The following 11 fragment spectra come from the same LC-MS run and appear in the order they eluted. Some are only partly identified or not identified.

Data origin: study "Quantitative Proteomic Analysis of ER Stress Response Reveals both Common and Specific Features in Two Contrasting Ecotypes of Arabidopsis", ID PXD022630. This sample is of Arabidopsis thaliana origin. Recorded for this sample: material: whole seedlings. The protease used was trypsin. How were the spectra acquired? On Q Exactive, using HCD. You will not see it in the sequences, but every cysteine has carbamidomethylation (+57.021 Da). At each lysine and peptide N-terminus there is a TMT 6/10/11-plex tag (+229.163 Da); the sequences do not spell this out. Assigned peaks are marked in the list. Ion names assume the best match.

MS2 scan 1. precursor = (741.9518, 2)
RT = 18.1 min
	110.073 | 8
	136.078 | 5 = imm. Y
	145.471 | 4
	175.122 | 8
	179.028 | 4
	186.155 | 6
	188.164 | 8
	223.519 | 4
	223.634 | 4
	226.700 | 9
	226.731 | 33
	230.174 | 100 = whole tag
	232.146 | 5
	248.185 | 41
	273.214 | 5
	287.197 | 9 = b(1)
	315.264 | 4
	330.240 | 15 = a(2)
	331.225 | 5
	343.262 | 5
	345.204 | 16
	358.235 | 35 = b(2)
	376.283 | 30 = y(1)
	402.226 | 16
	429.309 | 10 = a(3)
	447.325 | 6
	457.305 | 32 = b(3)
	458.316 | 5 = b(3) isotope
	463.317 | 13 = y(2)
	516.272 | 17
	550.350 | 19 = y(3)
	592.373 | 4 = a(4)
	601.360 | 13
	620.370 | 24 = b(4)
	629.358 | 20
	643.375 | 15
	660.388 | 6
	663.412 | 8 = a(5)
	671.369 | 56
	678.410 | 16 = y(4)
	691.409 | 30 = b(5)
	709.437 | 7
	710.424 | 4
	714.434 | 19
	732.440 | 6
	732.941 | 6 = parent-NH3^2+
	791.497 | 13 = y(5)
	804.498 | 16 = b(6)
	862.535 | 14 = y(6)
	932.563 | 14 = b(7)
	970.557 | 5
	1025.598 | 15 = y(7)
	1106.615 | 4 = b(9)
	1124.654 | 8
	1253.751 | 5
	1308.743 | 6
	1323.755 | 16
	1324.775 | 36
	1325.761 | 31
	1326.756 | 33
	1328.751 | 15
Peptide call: GAVYALQSSK at M+1
Probability correct: 0.99
Molecular formula: C61[13C]8H114N14[15N]2O19
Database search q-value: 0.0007
Residues the ladder does not order: none

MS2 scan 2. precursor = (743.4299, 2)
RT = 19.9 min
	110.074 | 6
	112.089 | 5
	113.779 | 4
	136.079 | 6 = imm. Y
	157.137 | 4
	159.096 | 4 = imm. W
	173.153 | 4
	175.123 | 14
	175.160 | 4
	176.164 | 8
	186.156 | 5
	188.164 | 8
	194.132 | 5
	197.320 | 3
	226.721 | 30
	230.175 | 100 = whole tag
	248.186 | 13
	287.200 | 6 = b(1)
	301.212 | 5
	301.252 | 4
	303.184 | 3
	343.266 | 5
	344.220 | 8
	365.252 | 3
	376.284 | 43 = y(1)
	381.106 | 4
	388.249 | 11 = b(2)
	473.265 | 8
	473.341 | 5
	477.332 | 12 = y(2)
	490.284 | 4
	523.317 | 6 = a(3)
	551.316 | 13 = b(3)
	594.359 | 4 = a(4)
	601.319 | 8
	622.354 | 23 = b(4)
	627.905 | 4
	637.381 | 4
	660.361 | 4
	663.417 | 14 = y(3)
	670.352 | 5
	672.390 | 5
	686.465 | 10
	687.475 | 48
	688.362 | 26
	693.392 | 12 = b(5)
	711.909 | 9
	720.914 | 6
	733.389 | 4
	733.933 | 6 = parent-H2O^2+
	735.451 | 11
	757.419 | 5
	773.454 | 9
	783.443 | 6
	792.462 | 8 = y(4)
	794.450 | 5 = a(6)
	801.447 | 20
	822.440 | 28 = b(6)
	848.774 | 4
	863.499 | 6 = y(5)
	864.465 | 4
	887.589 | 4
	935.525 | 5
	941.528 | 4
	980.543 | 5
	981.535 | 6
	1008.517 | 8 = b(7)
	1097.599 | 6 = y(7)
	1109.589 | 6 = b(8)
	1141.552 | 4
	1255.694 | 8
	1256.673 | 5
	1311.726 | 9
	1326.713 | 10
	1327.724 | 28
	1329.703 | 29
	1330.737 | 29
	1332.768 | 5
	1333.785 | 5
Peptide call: GTYAAEWTK at M+1
Probability correct: 0.99
Molecular formula: C63[13C]8H107N13[15N]2O19
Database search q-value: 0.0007
Residues the ladder does not order: none

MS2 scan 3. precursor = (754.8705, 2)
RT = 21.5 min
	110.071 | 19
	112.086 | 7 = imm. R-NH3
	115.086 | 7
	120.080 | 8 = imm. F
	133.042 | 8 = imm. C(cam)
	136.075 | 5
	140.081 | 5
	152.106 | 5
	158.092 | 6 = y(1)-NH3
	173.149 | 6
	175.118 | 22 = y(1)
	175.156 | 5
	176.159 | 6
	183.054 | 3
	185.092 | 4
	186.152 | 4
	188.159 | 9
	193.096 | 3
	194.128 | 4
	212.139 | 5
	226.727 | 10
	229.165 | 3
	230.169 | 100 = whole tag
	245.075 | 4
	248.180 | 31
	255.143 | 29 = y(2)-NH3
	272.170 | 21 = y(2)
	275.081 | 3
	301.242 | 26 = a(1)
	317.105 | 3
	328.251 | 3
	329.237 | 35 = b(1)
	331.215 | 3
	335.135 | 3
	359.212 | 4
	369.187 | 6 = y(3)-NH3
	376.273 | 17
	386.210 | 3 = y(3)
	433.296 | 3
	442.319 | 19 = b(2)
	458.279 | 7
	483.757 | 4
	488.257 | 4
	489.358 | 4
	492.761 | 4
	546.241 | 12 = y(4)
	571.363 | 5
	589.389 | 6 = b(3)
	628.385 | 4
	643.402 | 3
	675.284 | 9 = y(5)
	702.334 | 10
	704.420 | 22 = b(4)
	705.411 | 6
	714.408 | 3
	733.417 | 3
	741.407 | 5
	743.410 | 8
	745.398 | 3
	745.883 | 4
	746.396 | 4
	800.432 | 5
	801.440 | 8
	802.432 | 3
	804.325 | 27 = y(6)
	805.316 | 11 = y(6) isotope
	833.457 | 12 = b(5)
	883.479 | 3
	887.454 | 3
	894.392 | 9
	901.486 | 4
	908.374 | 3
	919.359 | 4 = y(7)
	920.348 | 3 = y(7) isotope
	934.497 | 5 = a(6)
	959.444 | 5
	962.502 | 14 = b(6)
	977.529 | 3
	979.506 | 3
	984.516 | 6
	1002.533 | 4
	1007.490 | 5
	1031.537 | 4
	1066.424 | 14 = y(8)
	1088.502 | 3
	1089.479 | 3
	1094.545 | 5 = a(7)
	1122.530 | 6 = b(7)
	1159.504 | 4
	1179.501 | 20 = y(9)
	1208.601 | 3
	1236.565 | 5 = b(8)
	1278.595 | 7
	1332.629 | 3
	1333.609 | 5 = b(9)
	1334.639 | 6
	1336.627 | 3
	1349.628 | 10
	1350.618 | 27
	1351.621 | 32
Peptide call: VLFDEECNPR at M+1
Probability correct: 0.90
Molecular formula: C62[13C]4H103N16[15N]O21S
Residues the ladder does not order: none

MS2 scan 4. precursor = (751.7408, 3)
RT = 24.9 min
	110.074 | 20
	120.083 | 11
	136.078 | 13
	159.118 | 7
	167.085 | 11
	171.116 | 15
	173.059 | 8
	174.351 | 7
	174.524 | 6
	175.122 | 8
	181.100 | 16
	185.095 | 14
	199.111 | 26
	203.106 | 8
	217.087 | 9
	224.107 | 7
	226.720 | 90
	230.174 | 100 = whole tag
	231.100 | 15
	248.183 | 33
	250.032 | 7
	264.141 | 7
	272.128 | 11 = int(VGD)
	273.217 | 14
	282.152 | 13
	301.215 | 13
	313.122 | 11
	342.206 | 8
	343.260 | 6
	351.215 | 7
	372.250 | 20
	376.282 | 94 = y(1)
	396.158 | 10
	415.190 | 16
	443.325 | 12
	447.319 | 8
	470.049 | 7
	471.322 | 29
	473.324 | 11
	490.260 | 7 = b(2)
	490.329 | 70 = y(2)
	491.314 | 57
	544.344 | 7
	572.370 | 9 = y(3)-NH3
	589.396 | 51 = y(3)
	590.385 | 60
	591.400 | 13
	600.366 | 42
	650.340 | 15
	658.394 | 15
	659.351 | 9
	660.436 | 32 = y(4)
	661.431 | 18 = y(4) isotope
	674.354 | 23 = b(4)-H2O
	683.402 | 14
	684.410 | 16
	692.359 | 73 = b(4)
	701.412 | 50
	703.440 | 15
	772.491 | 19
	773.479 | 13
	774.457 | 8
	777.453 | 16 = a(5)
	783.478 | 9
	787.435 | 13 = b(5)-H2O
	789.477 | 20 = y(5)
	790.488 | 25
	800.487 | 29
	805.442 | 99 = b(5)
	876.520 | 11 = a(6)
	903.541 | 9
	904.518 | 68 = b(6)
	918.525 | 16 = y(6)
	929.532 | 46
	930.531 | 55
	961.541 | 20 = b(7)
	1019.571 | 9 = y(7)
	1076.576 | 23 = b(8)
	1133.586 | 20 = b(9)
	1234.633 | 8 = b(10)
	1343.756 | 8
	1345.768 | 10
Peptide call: EMTTIVGDGTTQ(+0.98)EAVNK
Probability correct: 0.80
Could also be: EMTTIVGDGTTQEAVN(+0.98)K (0.10)

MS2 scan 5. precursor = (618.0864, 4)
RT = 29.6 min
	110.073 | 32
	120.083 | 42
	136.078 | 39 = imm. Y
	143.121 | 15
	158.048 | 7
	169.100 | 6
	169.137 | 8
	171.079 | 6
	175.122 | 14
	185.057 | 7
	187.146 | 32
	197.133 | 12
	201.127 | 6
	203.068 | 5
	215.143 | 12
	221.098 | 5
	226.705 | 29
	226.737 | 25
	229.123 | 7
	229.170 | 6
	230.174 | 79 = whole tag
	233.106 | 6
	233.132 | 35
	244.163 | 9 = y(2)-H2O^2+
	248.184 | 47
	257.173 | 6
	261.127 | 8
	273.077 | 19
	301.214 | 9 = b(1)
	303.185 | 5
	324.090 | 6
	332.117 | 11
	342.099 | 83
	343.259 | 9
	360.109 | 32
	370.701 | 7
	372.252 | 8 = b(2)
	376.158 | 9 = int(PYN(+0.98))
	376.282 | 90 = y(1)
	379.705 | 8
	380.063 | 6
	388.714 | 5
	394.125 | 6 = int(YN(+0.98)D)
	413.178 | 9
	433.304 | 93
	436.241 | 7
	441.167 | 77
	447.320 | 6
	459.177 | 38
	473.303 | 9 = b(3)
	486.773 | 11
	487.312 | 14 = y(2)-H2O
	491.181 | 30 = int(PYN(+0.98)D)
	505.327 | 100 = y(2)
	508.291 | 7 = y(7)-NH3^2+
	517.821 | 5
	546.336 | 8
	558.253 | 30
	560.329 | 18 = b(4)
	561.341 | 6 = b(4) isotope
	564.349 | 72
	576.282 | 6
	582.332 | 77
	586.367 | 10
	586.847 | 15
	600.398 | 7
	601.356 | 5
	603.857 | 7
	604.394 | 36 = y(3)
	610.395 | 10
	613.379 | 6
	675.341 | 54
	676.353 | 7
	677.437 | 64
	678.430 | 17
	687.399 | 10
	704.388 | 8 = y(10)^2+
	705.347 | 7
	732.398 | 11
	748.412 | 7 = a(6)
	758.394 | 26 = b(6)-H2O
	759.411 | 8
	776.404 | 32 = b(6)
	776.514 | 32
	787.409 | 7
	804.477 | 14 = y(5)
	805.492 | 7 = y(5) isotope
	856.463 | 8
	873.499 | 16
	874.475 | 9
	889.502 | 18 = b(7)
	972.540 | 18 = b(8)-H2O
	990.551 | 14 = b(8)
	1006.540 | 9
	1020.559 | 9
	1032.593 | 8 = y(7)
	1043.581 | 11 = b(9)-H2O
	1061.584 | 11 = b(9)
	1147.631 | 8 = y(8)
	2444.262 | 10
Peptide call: AATSDTLTAPYN(+0.98)DLEAVEK at M+1
Probability correct: 0.85
Could also be: AATSDTLTAPYNDLEAVEK at M+2 (0.05)
A deamidated peptide is hard to tell from a heavier isotope of the unmodified one.
Molecular formula: C102[13C]8H176N22[15N]2O39
Residues the ladder does not order: D5-T6, P10-Y11, D13-L14, E15-A16

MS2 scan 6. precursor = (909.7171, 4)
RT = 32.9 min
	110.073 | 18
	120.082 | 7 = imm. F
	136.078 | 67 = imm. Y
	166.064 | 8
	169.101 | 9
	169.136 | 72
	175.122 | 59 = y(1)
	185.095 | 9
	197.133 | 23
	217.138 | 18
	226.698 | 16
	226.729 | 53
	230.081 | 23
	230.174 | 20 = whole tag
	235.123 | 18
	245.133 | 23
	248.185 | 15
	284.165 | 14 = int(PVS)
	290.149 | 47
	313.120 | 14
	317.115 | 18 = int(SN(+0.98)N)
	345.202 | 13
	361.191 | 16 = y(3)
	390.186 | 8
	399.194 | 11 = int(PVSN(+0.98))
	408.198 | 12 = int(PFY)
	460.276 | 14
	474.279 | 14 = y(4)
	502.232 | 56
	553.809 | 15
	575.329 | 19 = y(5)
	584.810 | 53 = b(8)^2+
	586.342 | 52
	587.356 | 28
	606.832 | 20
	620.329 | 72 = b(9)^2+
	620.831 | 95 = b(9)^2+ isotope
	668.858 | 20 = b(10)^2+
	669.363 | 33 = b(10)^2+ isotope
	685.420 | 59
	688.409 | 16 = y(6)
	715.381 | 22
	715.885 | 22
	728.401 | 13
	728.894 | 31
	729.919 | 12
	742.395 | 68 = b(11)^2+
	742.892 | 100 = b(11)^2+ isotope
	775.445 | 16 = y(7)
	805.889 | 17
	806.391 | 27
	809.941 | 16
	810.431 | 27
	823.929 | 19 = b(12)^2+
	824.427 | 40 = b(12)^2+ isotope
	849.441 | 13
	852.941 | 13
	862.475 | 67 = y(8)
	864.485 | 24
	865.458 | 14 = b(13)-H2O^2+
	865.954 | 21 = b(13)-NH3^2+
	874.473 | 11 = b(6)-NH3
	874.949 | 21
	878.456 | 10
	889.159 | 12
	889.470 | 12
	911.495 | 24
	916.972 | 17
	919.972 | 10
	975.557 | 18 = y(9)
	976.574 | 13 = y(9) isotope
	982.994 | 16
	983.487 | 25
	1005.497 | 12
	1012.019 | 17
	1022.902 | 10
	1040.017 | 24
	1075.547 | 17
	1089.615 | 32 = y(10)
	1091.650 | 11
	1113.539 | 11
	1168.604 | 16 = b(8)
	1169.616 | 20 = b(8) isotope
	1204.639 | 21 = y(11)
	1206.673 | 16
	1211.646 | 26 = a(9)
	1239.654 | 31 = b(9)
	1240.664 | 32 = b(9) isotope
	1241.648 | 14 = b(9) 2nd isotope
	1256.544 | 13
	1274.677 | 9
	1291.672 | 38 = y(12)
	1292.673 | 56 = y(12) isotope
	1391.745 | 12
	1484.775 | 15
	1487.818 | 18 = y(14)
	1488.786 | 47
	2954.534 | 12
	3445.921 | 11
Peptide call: YRPSSAYNAPFYTTNGGAPVSN(+0.98)NISSLTIGER at M+1
Probability correct: 0.75
Could also be: YRPSSAYNAPFYTTNGGAPVSNN(+0.98)ISSLTIGER at M+1 (0.15)

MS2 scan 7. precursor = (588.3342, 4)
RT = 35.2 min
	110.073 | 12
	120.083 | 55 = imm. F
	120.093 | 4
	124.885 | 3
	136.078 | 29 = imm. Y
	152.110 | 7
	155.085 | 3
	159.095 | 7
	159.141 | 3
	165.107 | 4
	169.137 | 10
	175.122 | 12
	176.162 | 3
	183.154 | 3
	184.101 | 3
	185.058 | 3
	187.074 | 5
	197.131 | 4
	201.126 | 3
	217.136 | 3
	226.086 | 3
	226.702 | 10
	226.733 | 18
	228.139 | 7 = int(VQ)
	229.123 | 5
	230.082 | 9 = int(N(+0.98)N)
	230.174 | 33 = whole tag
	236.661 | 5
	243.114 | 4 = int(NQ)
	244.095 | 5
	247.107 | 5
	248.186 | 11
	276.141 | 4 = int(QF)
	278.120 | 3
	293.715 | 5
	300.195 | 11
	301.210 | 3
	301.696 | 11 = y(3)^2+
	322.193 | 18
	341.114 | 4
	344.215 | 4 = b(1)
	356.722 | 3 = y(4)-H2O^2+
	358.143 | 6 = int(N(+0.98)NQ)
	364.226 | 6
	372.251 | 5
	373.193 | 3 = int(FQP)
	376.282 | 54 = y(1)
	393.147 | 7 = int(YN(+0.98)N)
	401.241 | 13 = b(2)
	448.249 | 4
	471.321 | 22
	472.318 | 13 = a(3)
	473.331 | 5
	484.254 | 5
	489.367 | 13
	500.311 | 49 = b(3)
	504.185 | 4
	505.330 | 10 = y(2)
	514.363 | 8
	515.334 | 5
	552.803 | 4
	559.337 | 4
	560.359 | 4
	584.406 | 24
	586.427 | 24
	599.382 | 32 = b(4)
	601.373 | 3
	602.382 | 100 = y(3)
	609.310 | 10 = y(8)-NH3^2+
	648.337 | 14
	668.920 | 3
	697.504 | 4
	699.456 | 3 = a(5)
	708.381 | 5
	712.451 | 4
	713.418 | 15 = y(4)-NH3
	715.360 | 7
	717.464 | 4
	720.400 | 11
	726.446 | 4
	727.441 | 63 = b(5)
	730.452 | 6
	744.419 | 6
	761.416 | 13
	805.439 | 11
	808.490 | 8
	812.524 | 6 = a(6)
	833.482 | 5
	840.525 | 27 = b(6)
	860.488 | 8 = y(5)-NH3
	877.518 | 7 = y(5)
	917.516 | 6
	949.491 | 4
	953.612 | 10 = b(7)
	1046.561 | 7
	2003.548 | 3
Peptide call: NGVVQLIYN(+0.98)NQFQPEK
Probability correct: 0.40
Could also be: NGVVQLIYNN(+0.98)QFQPEK (0.35); NGVVQLIYNNQ(+0.98)FQPEK (0.05); NGVVQLIYNNQFQPEK at M+1 (0.05)
A deamidated peptide is hard to tell from a heavier isotope of the unmodified one.

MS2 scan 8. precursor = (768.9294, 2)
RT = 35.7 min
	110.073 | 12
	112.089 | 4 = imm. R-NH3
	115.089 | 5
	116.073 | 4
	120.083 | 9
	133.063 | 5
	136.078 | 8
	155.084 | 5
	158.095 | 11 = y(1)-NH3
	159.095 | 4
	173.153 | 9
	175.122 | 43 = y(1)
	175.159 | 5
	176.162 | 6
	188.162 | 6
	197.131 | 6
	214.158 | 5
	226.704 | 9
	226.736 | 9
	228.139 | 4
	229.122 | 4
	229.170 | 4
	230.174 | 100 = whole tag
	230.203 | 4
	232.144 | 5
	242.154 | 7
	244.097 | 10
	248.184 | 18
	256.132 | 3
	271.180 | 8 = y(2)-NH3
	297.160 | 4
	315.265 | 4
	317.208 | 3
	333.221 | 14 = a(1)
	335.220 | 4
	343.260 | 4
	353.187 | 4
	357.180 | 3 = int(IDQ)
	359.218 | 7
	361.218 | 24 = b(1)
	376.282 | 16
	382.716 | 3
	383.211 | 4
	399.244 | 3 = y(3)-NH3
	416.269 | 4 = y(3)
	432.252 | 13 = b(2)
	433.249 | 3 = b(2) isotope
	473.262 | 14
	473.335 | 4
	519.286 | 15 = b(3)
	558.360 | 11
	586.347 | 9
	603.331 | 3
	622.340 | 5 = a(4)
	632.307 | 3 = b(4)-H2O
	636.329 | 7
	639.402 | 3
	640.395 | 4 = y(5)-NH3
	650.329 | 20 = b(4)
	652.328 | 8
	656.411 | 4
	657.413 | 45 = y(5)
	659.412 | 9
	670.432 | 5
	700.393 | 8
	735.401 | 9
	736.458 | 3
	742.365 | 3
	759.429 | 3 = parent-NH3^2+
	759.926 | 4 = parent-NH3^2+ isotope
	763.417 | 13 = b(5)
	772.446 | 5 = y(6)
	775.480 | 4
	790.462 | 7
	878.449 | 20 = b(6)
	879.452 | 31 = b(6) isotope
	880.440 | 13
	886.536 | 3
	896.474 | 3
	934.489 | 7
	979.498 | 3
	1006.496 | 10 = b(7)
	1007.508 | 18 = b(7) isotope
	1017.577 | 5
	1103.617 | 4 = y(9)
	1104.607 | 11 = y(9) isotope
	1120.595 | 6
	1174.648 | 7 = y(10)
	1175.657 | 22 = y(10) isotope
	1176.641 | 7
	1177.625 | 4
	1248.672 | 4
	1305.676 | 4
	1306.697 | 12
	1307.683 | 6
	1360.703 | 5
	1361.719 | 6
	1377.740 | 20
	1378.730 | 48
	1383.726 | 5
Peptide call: MASMIDQLQLR at M+2
Probability correct: 0.99
Molecular formula: C62[13C]4H116N17[15N]O19S2
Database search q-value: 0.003
From protein: Mitochondrial import inner membrane translocase subunit TIM9 (TIM9, Q9XGX9)
Residues the ladder does not order: Q9-L10

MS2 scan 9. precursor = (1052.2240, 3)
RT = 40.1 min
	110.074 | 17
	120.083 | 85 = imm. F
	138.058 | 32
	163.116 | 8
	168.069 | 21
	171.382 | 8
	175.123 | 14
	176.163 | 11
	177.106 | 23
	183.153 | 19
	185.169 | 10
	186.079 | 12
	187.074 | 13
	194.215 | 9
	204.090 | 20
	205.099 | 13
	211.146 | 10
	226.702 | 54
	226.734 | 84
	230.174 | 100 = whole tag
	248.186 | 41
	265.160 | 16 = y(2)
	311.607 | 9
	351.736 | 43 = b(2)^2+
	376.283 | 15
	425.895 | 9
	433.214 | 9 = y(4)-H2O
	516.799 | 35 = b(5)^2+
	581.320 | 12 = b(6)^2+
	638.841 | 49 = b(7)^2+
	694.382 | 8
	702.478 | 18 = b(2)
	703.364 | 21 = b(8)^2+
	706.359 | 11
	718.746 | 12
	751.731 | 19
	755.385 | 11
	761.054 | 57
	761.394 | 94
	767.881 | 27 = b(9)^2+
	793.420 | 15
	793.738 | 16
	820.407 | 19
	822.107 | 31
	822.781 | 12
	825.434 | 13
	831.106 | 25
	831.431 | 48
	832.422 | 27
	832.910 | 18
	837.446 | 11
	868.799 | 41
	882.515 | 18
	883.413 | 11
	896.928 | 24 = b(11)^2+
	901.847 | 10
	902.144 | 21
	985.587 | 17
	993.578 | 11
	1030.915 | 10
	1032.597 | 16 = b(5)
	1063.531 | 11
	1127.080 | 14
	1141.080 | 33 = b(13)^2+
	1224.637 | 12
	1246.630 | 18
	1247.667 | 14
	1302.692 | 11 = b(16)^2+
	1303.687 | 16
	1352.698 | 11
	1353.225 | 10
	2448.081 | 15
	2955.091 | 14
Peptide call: KDQSDEDEEEEMKPILVEGFV at M+1
Probability correct: 0.99
Molecular formula: C129[13C]12H224N27[15N]3O48S
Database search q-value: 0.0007
From protein: At1g15230/F9L1_18 (At1g15230, Q9XI45)
Residues the ladder does not order: K1-D2, Q3-D5, M12-K13, P14-L16, V17-G19, F20-V21

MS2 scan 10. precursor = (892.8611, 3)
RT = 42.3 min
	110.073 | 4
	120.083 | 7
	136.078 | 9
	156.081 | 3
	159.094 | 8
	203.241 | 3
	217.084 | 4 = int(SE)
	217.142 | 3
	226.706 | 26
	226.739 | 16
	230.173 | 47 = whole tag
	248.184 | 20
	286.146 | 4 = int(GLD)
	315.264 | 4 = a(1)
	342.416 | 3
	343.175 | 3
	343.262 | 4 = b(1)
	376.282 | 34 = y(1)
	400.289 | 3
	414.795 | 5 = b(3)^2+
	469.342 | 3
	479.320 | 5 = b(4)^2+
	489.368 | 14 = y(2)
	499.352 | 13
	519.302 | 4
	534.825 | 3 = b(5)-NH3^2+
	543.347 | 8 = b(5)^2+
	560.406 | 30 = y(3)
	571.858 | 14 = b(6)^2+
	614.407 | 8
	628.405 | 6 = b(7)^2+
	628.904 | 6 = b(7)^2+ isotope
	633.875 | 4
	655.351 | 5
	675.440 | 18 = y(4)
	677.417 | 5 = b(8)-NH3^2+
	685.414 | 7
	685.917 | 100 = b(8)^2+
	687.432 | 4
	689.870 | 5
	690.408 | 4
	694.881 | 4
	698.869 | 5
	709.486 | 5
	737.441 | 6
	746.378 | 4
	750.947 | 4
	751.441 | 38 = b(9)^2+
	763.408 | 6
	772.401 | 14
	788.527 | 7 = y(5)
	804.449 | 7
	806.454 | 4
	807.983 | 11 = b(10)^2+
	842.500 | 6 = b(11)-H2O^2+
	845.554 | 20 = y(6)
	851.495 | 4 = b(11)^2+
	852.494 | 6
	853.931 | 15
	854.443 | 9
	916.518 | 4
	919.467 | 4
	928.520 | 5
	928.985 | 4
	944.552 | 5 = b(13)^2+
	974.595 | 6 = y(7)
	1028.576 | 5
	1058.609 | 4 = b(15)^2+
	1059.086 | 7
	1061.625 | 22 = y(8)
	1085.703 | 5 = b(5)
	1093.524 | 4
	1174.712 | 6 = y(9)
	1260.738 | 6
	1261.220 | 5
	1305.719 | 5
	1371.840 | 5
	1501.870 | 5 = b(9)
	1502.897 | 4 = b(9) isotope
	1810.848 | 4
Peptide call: IKQEQGLDMISEGLDALK at M+1
Probability correct: 0.99
Molecular formula: C109[13C]12H206N25[15N]3O36S
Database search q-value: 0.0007
From protein: Syntaxin-71 (SYP71, Q9SF29)
Residues the ladder does not order: K2-Q3

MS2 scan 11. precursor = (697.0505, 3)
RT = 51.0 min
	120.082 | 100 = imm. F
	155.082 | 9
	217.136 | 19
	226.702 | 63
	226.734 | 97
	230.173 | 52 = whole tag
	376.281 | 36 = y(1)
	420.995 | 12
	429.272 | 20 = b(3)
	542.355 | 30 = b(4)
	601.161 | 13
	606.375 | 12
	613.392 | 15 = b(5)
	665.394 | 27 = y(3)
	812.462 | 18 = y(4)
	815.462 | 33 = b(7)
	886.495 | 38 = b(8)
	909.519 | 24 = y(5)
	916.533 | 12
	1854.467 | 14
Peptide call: GAALASDAFFPFAW(+31.99)K
Probability correct: 0.90
Molecular formula: C95[13C]8H147N19[15N]2O25
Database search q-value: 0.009
Residues the ladder does not order: G1-A3, S6-D7, A13-W14